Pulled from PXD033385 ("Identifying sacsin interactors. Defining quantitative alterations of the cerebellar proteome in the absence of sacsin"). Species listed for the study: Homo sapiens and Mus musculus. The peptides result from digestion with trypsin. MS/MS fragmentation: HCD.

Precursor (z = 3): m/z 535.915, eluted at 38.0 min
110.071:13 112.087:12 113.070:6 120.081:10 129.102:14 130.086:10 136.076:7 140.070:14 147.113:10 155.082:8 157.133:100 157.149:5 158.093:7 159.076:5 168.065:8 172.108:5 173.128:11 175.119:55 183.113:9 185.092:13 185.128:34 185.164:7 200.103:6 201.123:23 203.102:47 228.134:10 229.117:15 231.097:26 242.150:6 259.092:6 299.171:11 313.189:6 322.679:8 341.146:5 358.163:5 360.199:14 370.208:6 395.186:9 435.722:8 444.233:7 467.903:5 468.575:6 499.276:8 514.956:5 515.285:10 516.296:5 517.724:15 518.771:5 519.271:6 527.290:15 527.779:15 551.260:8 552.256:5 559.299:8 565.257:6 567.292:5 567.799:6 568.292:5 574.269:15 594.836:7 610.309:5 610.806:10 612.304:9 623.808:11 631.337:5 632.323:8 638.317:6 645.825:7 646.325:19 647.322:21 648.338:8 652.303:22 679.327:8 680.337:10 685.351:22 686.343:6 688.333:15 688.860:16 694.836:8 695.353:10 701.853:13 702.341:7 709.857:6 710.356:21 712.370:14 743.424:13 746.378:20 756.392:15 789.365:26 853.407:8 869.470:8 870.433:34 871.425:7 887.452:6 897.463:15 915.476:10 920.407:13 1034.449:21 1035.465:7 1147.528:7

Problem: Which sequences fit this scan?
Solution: TEEVINMHTFNDR (99%)

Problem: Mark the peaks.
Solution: {"immonium H": 110.071, "immonium R-NH3": 112.087, "immonium F": 120.081, "y1-NH3": 158.093, "y1": 175.119, "a2": 203.102, "b2": 231.097, "internal EEV": 358.163, "y6++": 395.186, "y8++": 517.724, "y4": 551.260, "y9-H2O++": 565.257, "y9++": 574.269, "y10++": 623.808, "y5": 652.303, "y11-H2O++": 679.327, "b6": 686.343, "y11++": 688.333, "y6": 789.365, "y7": 920.407, "y8": 1034.449, "y9": 1147.528}